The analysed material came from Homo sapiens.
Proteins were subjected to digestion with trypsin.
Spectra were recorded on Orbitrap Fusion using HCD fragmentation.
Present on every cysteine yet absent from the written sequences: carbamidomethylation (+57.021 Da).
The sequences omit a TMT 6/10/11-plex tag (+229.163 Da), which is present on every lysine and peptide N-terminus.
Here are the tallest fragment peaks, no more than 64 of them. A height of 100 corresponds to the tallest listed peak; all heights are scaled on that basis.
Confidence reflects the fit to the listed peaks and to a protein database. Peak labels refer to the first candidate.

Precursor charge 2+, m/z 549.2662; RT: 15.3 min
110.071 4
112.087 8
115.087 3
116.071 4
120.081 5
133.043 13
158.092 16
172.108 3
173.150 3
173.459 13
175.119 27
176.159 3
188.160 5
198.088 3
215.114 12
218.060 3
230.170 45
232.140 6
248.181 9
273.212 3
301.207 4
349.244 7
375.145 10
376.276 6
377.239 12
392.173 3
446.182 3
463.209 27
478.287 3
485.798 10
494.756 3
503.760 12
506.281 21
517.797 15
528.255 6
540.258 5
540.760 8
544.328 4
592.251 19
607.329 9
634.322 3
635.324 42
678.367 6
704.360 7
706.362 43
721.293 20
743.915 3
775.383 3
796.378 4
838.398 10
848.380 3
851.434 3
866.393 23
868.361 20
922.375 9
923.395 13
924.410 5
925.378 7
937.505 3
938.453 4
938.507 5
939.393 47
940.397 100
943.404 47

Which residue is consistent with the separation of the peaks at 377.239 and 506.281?
Delta = 129.042; match: glutamate (E) (residue mass 129.043).

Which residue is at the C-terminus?
R, that is, arginine.

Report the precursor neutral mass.
1096.518 Da, found by subtracting 1.00728 from the m/z and multiplying the difference by 2.

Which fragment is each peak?
tag ion at 230.170, b4+ at 706.362, b3+ at 635.324, y4+ at 463.209, y1+ at 175.119, b5+ at 866.393, b2+ at 506.281, y6+ at 721.293, y5+ at 592.251, y1-NH3+ at 158.092, Imm-C(cam) at 133.043, y2-NH3+ at 215.114, b1+ at 377.239, a5+ at 838.398, y3-NH3+ at 375.145, a3+ at 607.329, Imm-R-NH3 at 112.087, a1+ at 349.244, y2+ at 232.140, a4+ at 678.367, Imm-F at 120.081, precursor-H2O++ at 540.258, a2+ at 478.287, y3+ at 392.173, b5-H2O+ at 848.380, y4-NH3+ at 446.182, int CG at 218.060

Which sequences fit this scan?
FEEACGR 0.99

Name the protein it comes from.
RalA-binding protein 1 (RALBP1, Q15311), residues 287 to 293.